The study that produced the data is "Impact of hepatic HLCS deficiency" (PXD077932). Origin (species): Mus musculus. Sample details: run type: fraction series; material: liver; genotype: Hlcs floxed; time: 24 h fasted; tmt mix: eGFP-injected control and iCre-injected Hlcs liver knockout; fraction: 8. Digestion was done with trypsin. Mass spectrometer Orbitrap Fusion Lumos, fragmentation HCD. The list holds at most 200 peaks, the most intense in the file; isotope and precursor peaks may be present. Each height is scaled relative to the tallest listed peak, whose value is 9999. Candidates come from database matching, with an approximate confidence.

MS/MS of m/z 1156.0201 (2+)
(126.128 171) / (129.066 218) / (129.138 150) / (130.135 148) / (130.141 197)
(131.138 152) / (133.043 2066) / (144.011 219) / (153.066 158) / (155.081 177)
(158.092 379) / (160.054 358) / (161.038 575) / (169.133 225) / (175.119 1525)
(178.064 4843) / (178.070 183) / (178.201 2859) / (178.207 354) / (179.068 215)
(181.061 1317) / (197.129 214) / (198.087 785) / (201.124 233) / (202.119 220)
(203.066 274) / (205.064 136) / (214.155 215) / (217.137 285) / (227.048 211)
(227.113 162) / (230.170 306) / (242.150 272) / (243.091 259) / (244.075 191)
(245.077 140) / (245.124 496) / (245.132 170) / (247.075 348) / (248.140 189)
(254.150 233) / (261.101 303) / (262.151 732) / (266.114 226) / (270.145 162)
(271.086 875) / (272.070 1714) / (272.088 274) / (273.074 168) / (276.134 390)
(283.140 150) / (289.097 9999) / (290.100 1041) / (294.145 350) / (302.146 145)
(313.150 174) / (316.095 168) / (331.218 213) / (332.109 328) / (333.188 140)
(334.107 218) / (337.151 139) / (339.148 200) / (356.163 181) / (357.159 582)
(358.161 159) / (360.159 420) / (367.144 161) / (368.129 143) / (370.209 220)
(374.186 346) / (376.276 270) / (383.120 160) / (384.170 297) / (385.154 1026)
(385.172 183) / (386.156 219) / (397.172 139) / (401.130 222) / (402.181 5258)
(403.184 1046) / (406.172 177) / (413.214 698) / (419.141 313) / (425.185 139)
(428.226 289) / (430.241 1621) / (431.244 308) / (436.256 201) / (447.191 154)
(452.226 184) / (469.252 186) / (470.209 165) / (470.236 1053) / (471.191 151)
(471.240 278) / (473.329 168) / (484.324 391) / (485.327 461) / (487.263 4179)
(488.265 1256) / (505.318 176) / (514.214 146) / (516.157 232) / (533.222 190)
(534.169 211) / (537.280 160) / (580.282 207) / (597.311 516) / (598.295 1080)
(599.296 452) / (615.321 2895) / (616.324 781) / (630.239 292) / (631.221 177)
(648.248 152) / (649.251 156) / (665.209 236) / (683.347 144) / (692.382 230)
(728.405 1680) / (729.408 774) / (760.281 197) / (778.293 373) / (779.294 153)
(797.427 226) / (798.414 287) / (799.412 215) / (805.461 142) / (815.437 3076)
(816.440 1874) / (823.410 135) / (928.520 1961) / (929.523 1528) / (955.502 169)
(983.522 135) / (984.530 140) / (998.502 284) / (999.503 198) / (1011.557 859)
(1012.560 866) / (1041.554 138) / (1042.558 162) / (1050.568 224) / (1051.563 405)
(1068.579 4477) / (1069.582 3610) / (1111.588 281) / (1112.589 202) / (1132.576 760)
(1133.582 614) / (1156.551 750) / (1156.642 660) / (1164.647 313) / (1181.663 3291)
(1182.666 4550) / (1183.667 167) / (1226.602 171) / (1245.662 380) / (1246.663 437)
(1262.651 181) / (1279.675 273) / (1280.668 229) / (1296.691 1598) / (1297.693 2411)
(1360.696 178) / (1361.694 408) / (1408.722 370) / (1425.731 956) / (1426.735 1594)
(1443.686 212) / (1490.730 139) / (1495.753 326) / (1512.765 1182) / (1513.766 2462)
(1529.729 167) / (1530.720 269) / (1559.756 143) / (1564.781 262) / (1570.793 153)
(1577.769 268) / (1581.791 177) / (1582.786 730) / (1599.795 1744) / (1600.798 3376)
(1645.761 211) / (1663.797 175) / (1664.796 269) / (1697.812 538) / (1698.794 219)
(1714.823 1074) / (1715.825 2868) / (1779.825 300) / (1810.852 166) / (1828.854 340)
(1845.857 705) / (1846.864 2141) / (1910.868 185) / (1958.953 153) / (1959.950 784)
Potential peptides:
* C(cam)QLMDSSEDLGM(ox)LSIQGPASR, 0.99
Mods: carbamidomethylation on C1 and oxidation on M12
Molecular formula: C92H155N27O36S3
Mass error: -1.5 ppm
Explained intensity: 67%
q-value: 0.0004
Protein match: Sarcosine dehydrogenase, mitochondrial (Sardh, Q99LB7)
Location: 672-692
Organism: Mus musculus
Marked peaks: 126.13 is tag reporter; 129.14 is tag reporter; 130.14 is tag reporter; 130.14 is tag reporter; 131.14 is tag reporter; 133.04 is a1; 155.08 is GP internal; 158.09 is y1-NH3; 175.12 is y1; 201.12 is LS internal; 203.07 is DS internal; 205.06 is GM(ox) internal; 214.16 is QL-CO internal; 217.14 is LM-CO internal; 242.15 is QL internal; 245.08 is ED internal; 245.12 is y2-NH3; 245.13 is LM internal; 247.08 is MD internal; 261.10 is a2; 262.15 is y2; 271.09 is b2-H2O; 272.07 is b2-NH3; 272.09 is DSS-H2O internal; 273.07 is b2-NH3 iso1; 283.14 is QGP internal; 289.10 is b2; 290.10 is DSS internal; 313.15 is GPAS internal; 316.10 is MDS-H2O internal; 332.11 is SED internal; 333.19 is y3; 334.11 is MDS internal; 358.16 is EDL internal; 360.16 is LMD internal; 374.19 is a3; 384.17 is b3-H2O; 385.15 is b3-NH3; 386.16 is b3-NH3 iso1; 402.18 is b3; 403.18 is b3 iso1; 413.21 is y4-NH3; 419.14 is DSSE internal; 430.24 is y4; 431.24 is y4 iso1; 447.19 is LMDS internal; 469.25 is y5-H2O; 470.24 is y5-NH3; 471.24 is y5-NH3 iso1; 487.26 is y5; 488.27 is y5 iso1; 533.22 is b4; 597.31 is y6-H2O; 598.30 is y6-NH3; 599.30 is y6-NH3 iso1; 615.32 is y6; 616.32 is y6 iso1; 630.24 is b5-H2O; 631.22 is b5-NH3; 648.25 is b5; 728.41 is y7; 729.41 is y7 iso1; 797.43 is y8-H2O; 798.41 is y8-NH3; 799.41 is y8-NH3 iso1; 815.44 is y8; 816.44 is y8 iso1; 928.52 is y9; 929.52 is y9 iso1; 1011.56 is y10-CH4SO; 1012.56 is y10-CH4SO iso1; 1068.58 is y11-CH4SO; 1069.58 is y11-CH4SO iso1; 1132.58 is y11; 1133.58 is y11 iso1; 1181.66 is y12-CH4SO; 1182.67 is y12-CH4SO iso1; 1183.67 is y12-CH4SO iso2; 1245.66 is y12; 1246.66 is y12 iso1; 1296.69 is y13-CH4SO; 1297.69 is y13-CH4SO iso1; 1360.70 is y13; 1425.73 is y14-CH4SO; 1426.74 is y14-CH4SO iso1; 1512.77 is y15-CH4SO; 1599.80 is y16-CH4SO; 1663.80 is y16; 1664.80 is y16 iso1; 1714.82 is y17-CH4SO; 1845.86 is y18-CH4SO; 1958.95 is y19-CH4SO